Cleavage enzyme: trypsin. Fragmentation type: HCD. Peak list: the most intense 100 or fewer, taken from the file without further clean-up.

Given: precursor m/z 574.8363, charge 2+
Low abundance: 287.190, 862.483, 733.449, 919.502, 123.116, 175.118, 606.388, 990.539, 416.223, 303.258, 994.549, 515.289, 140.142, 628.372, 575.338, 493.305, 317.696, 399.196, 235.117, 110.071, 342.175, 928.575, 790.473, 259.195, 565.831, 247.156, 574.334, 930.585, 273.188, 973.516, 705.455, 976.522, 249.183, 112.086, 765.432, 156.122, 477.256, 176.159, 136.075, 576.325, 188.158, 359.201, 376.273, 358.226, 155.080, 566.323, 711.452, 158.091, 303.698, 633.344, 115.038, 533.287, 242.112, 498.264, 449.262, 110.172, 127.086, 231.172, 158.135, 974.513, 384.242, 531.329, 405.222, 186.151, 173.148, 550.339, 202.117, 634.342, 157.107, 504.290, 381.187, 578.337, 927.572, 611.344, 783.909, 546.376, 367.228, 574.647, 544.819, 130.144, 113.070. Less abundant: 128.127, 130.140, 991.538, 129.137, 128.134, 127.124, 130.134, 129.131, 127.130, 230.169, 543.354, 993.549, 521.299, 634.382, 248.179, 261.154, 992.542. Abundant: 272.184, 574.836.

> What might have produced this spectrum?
{"(tmt)-GPHLVGPSR": "almost certain, 99%"}

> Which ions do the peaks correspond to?
- Imm-H, 110.07
- Imm-R-NH3, 112.09
- reporter ion, 127.12
- reporter ion, 127.13
- reporter ion, 128.13
- reporter ion, 128.13
- reporter ion, 129.13
- reporter ion, 129.14
- reporter ion, 130.13
- reporter ion, 130.14
- reporter ion, 130.14
- y1-H2O, 157.11
- y1-NH3, 158.09
- y1, 175.12
- intact tag, 230.17
- intact tag isotope, 231.17
- int. GPS, 242.11
- a1, 259.20
- b1, 287.19
- b4++, 317.70
- y3-NH3, 342.18
- b5-H2O++, 358.23
- y3, 359.20
- b5++, 367.23
- b2, 384.24
- y4-NH3, 399.20
- y4, 416.22
- a3, 493.31
- y5-NH3, 498.26
- int. PHLVG, 504.29
- y5, 515.29
- b3, 521.30
- precursor-H2O++, 565.83
- precursor-NH3++, 566.32
- precursor++, 574.84
- precursor++ isotope, 575.34
- a4, 606.39
- y6-NH3, 611.34
- y6, 628.37
- b4, 634.38
- a5, 705.46
- b5, 733.45
- y7, 765.43
- b6, 790.47
- y8, 862.48

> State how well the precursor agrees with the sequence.
Compared with the calculated m/z (574.8405), the error amounts to -7.3 ppm.

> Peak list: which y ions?
y1, y3, y4, y5, y6, y7 and y8.

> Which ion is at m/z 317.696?
It is b4++ at m/z 317.696: the first 4 residues (GPHL), charge 2+.